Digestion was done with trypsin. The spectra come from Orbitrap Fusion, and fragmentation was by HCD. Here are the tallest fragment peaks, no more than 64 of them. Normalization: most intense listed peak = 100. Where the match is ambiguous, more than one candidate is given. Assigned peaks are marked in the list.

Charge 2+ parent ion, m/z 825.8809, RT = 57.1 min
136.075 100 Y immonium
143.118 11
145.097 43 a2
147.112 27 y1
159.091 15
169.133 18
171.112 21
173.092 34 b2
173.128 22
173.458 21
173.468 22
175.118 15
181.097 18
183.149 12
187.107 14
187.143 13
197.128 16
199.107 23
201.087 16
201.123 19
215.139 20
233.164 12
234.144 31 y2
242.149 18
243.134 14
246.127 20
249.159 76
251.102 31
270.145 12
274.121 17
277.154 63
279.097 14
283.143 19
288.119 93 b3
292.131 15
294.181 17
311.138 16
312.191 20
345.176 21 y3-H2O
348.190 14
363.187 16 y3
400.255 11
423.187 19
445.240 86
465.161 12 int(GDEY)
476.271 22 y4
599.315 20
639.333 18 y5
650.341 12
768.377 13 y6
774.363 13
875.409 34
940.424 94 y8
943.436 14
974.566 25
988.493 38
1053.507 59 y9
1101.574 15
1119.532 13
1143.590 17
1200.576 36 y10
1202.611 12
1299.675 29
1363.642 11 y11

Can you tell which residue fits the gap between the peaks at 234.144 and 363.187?
Measured gap 129.043 versus residue mass 129.043: a match to glutamate (E).

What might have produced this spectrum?
1) TADYFIGDEYLESK, firm

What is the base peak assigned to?
m/z 136.075 corresponds to Y immonium, i.e. the immonium ion of tyrosine.